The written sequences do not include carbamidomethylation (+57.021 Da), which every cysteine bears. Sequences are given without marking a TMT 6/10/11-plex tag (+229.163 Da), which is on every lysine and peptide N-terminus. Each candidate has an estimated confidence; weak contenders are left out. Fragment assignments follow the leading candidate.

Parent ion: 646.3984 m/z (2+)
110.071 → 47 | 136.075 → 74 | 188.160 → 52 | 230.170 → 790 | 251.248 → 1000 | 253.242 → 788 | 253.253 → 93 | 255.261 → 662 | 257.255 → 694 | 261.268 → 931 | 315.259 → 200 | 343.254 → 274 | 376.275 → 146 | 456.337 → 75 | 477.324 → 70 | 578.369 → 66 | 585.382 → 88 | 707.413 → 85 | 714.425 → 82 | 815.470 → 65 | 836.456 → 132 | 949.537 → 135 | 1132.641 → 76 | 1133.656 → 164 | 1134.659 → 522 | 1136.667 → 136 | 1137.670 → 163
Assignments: 230.170 whole tag; 315.259 a1; 343.254 b1; 376.275 y1; 456.337 b2; 477.324 y2; 578.369 y3; 585.382 b3; 707.413 y4; 714.425 b4; 815.470 b5; 836.456 y5; 949.537 y6
Likeliest peptide: LIEETTK, probability 99%
PTMs: only the fixed ones
Monoisotopic mass: 1290.7801 Da
Organism: Mytilus galloprovincialis
Neutral mass: 1290.782 Da

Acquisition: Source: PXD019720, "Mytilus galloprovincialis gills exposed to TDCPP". Sample: Mytilus galloprovincialis. Experimental condition: run type: fraction series; material: gills; mixed conditions: control, solvent control (acetone) and TDCPP 10 µg/L at 7 and 28 days; extract: high pH reversed-phase peptide fraction; fraction: fraction 3. Enzyme: trypsin. The instrument was LTQ Orbitrap Elite.